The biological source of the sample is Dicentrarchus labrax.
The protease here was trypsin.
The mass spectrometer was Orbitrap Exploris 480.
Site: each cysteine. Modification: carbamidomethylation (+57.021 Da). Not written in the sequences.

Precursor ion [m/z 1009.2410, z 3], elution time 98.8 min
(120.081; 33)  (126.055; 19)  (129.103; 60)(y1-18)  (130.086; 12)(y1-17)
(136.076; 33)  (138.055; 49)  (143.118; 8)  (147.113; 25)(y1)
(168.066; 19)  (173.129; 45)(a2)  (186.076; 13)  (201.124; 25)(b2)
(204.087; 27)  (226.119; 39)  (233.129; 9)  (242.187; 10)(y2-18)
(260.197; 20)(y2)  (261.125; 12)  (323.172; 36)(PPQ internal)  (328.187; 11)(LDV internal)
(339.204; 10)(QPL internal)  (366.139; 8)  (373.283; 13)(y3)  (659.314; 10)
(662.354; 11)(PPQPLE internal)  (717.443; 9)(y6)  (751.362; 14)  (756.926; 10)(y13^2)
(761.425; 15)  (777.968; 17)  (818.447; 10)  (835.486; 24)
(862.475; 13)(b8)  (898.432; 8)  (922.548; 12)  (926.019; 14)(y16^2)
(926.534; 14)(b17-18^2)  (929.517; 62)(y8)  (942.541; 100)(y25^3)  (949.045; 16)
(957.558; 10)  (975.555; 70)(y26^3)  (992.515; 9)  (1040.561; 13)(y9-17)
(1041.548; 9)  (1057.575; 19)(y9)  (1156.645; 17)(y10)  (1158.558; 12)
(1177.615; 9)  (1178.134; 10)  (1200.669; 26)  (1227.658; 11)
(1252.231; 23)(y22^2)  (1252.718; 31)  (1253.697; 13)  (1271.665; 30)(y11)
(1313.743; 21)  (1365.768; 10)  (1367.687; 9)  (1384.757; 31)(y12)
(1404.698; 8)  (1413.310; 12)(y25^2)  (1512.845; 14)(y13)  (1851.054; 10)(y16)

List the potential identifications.
TVPPQPLEVTLPQIKLDVQPDMNVLLK (confidence 99%)